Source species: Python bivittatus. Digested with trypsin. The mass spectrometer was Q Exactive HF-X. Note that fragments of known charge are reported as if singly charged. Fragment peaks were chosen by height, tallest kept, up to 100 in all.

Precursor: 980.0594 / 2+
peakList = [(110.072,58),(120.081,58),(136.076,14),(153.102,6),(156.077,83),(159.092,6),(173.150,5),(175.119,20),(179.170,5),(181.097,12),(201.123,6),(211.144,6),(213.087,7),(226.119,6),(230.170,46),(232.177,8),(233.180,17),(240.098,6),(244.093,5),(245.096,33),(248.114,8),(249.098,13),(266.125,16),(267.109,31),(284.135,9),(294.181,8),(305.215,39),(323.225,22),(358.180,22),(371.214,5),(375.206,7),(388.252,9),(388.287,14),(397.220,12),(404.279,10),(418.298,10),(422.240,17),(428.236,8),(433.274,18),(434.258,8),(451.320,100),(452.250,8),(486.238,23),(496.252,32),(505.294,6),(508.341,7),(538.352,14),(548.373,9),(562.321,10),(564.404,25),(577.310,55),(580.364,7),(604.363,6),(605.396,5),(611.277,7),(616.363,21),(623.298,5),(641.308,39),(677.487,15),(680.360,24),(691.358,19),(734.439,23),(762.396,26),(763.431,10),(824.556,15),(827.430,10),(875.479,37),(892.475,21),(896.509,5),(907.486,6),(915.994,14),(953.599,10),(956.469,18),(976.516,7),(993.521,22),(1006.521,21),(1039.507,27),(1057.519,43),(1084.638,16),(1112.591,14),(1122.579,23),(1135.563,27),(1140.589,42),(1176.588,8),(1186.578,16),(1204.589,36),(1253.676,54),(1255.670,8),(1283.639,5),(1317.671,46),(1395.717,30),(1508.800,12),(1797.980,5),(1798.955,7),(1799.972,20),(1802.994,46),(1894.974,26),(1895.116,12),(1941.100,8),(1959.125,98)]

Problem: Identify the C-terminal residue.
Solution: Lysine [K].

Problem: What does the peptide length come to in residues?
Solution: 11 residues in total.

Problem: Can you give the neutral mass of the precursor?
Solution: 1958.104 Da, from (m/z − 1.00728) × 2.

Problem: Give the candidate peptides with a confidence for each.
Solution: {"[TMTpro]-QEEALMEFLIK[TMTpro]": "99%"}

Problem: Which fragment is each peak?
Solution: [(451.320, "y1"), (564.404, "y2"), (677.487, "y3"), (824.556, "y4"), (953.599, "y5"), (1084.638, "y6"), (433.274, "b1"), (562.321, "b2"), (691.358, "b3"), (762.396, "b4"), (875.479, "b5"), (1006.521, "b6"), (1135.563, "b7"), (1395.717, "b9"), (1508.800, "b10"), (1959.125, "precursor"), (120.081, "imm F"), (305.215, "cleaved tag")]

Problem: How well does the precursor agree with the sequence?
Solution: Computed m/z 980.0595, giving -0.1 ppm error.